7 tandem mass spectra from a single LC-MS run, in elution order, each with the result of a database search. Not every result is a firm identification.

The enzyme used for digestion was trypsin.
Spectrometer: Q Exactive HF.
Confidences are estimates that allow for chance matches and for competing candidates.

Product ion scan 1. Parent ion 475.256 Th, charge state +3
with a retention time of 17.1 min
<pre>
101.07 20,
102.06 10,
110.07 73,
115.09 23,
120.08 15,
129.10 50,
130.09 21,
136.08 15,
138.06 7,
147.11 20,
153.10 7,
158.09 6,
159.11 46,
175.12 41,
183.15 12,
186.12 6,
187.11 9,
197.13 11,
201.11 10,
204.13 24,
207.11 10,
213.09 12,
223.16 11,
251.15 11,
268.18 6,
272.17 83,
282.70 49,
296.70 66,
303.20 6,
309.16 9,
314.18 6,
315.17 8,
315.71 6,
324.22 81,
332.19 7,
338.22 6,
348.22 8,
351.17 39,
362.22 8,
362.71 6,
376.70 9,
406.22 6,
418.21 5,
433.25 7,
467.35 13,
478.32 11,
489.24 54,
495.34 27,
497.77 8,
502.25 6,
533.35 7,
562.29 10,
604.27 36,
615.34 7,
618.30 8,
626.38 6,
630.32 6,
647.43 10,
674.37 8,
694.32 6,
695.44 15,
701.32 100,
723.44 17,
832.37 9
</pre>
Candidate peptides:
1. KRPLPMPDANER (very high)
Interpreted peaks: Imm-E at 102.06, y1-NH3 at 158.09, y1 at 175.12, b2-NH3 at 268.18, b5²⁺ at 296.70, y6²⁺ at 351.17, b6²⁺ at 362.22, y3 at 418.21, a4 at 467.35, b4-NH3 at 478.32, y4 at 489.24, b4 at 495.34, y5 at 604.27, a6 at 695.44, y6 at 701.32, b6 at 723.44, y7 at 832.37

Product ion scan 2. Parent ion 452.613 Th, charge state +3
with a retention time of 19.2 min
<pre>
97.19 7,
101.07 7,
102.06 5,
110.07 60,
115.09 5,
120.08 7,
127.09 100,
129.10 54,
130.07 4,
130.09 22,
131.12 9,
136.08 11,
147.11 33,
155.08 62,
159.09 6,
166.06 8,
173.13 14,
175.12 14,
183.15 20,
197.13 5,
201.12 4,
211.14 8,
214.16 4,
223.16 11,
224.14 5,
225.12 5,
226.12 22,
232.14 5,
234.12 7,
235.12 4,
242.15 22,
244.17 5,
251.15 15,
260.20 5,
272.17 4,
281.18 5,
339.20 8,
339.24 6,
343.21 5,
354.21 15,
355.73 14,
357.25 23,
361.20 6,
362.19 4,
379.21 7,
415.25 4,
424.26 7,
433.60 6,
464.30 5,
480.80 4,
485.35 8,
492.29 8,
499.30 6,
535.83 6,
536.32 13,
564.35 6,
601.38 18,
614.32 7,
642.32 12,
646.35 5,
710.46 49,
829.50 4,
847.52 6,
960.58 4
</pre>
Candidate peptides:
1. GPLQLHPQKPLK (very high)
Interpreted peaks: Imm-Q at 101.07, Imm-H at 110.07, a2 at 127.09, y1-H2O at 129.10, y1-NH3 at 130.09, y1 at 147.11, b2 at 155.08, int. PL-CO at 183.15, int. PL at 211.14, int. LQ-CO at 214.16, int. LH-CO at 223.16, int. PQ at 226.12, int. HP at 235.12, int. LQ at 242.15, int. LH at 251.15, y2 at 260.20, int. PLQ at 339.20, y3-H2O at 339.24, int. PQK at 354.21, y6²⁺ at 355.73, y3 at 357.25, int. QLH at 379.21, y7²⁺ at 424.26, y11³⁺ at 433.60, y8²⁺ at 480.80, y4 at 485.35, int. LQLH at 492.29, y9-NH3²⁺ at 536.32, int. PQKPL at 564.35, y10²⁺ at 601.38, y6 at 710.46, y7 at 847.52

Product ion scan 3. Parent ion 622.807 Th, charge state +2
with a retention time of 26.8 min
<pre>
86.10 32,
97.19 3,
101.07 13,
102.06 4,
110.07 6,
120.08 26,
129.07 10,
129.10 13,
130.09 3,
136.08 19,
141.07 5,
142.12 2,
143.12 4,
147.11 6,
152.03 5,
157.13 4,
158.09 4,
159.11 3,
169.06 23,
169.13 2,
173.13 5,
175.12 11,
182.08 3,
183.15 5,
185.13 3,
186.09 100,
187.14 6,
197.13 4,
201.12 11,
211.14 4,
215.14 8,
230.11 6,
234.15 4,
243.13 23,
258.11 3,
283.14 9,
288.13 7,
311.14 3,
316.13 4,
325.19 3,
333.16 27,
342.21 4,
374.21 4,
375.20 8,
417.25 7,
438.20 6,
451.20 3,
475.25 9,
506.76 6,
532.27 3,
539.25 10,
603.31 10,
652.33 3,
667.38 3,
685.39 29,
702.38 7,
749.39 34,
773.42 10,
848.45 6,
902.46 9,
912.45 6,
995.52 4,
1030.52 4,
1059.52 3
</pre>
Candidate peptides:
1. GQFYPLTGM(+15.99)SK (very high)
Interpreted peaks: Imm-L/I at 86.10, Imm-Q at 101.07, Imm-F at 120.08, y1-H2O at 129.10, y1-NH3 at 130.09, Imm-Y at 136.08, y1 at 147.11, a2 at 158.09, b2-NH3 at 169.06, int. PL-CO at 183.15, b2 at 186.09, int. PL at 211.14, y2 at 234.15, int. FY-CO at 283.14, int. FY at 311.14, b3-NH3 at 316.13, b3 at 333.16, y4-CH4SO at 374.21, y7²⁺ at 375.20, y4 at 438.20, y5-CH4SO at 475.25, y5 at 539.25, y6 at 652.33, y7-CH4SO at 685.39, y7 at 749.39, y8-CH4SO at 848.45, y8 at 912.45, y9-CH4SO at 995.52, y9 at 1059.52
Likely interfering peptide: LTQEAVADLER, 2+, precursor 622.83. Ions: y1 at 175.12, b2 at 215.14, y3 at 417.25, y4 at 532.27, y5 at 603.31, y6 at 702.38, y7 at 773.42, y8 at 902.46, y9 at 1030.52

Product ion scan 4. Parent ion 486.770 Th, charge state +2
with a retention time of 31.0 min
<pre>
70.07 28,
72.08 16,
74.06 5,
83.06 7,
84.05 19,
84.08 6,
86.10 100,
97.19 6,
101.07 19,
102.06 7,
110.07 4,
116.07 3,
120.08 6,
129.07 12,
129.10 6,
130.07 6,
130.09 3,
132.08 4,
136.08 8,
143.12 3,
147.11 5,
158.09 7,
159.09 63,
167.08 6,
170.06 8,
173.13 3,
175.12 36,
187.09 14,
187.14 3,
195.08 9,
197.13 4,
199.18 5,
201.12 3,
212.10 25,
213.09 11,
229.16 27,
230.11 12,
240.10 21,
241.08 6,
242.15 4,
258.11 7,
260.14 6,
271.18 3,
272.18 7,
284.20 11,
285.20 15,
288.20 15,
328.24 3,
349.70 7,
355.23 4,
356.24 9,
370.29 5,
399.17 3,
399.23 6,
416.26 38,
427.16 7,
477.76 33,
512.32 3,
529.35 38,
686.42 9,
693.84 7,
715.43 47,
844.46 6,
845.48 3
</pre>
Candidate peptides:
1. QEWLQIR (very high)
Interpreted peaks: Imm-E-H2O at 84.05, Imm-L/I at 86.10, a1 at 101.07, Imm-E at 102.06, y1-NH3 at 158.09, Imm-W at 159.09, y1 at 175.12, a2 at 230.11, b2-H2O at 240.10, b2-NH3 at 241.08, int. LQ at 242.15, b2 at 258.11, y2-NH3 at 271.18, y2 at 288.20, y5-NH3²⁺ at 349.70, int. LQI at 355.23, y3-NH3 at 399.23, y3 at 416.26, b3-NH3 at 427.16, precursor-H2O²⁺ at 477.76, y4-NH3 at 512.32, y4 at 529.35, y5 at 715.43, y6 at 844.46

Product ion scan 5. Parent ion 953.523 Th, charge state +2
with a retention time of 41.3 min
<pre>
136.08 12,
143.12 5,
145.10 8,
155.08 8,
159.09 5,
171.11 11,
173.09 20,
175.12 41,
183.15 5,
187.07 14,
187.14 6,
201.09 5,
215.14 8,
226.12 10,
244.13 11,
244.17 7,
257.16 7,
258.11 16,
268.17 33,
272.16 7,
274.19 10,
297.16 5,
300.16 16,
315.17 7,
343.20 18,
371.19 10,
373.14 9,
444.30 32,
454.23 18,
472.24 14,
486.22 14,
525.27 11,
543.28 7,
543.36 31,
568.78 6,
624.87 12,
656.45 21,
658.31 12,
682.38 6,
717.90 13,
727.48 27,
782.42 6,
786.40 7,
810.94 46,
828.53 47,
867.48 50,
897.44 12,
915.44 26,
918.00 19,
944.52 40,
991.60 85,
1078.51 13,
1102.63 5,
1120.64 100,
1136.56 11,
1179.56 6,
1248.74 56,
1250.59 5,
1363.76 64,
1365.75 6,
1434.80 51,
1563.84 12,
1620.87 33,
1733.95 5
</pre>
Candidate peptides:
1. ATLGEADKEYTAIVGLVR (very high)
Interpreted peaks: Imm-Y at 136.08, int. LG-CO at 143.12, a2 at 145.10, b2-H2O at 155.08, int. LG at 171.11, b2 at 173.09, y1 at 175.12, int. GE at 187.07, int. TL-CO at 187.14, int. EA at 201.09, int. TL at 215.14, int. DK at 244.13, y2-NH3 at 257.16, int. GEA at 258.11, b3-H2O at 268.17, int. TLG at 272.16, y2 at 274.19, int. LGE at 300.16, int. ADK at 315.17, b4 at 343.20, int. LGEA at 371.19, int. GEAD at 373.14, y4 at 444.30, b5-H2O at 454.23, b5 at 472.24, b6-H2O at 525.27, b6 at 543.28, y5 at 543.36, y11²⁺ at 624.87, y6 at 656.45, b7 at 658.31, y12²⁺ at 682.38, y13²⁺ at 717.90, y7 at 727.48, y14²⁺ at 782.42, b8 at 786.40, y15²⁺ at 810.94, y8 at 828.53, y16²⁺ at 867.48, b9-H2O at 897.44, b9 at 915.44, y17²⁺ at 918.00, precursor-H2O²⁺ at 944.52, y9 at 991.60, b10 at 1078.51, y10-H2O at 1102.63, y10 at 1120.64, b11 at 1179.56, y11 at 1248.74, b12 at 1250.59, y12 at 1363.76, y13 at 1434.80, y14 at 1563.84, y15 at 1620.87, y16 at 1733.95

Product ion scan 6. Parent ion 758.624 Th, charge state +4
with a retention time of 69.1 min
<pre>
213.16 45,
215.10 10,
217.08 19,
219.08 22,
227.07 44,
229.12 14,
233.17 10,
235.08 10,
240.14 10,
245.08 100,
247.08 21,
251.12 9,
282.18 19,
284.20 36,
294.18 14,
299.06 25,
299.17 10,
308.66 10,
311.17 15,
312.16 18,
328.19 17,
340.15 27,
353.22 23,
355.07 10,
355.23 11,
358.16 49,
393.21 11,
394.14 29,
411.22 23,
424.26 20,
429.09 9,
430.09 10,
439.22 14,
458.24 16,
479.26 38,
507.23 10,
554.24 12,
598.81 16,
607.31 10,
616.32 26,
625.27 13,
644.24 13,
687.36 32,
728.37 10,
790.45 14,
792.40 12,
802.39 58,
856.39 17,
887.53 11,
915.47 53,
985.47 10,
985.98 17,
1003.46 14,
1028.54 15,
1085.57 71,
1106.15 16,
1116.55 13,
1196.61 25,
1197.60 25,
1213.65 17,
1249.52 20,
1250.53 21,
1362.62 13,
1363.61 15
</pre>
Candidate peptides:
1. EDLVDMFIVHTM(+15.99)EEIQGLIDAHGQFK (moderate)
2. EDLVDM(+15.99)FIVHTMEEIQGLIDAHGQFK (very low)
Interpreted peaks, taking the likeliest candidate: int. LV at 213.16, int. VD at 215.10, a2 at 217.08, int. DM-CO at 219.08, b2-H2O at 227.07, int. DL at 229.12, y4²⁺ at 240.14, b2 at 245.08, int. DM at 247.08, int. GLI at 284.20, y2 at 294.18, int. IQG at 299.17, y5²⁺ at 308.66, int. DLV at 328.19, b3-H2O at 340.15, b3 at 358.16, int. DMF at 394.14, b4-H2O at 439.22, y8²⁺ at 458.24, y4 at 479.26, b5-H2O at 554.24, y11-NH3²⁺ at 598.81, y11²⁺ at 607.31, y5 at 616.32, y6 at 687.36, y7 at 802.39, y8 at 915.47, y17²⁺ at 985.47, y9 at 1028.54, y10 at 1085.57, y11-NH3 at 1196.61, y11 at 1213.65

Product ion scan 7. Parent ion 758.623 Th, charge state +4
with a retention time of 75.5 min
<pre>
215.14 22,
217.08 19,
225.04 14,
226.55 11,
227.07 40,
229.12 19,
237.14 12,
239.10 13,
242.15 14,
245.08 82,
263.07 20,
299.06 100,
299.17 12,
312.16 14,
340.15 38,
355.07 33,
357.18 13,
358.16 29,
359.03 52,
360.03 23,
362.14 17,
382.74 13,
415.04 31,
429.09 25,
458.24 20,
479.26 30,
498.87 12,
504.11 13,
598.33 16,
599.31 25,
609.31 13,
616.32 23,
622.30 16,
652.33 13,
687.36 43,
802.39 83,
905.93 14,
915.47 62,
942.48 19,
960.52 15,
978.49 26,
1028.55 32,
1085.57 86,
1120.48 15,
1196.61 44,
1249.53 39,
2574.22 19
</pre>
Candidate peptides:
1. EDLVDM(+15.99)FIVHTMEEIQGLIDAHGQFK (low)
2. EDLVDMFIVHTM(+15.99)EEIQGLIDAHGQFK (low)
Interpreted peaks, taking the likeliest candidate: a2 at 217.08, b2-H2O at 227.07, int. DL at 229.12, int. VH at 237.14, int. IQ at 242.15, b2 at 245.08, int. DM(+15.99) at 263.07, int. IQG at 299.17, b3-H2O at 340.15, b3 at 358.16, int. VDM(+15.99) at 362.14, y8²⁺ at 458.24, y4 at 479.26, y5 at 616.32, y6 at 687.36, y7 at 802.39, y8 at 915.47, y9 at 1028.55, y10 at 1085.57, y11-NH3 at 1196.61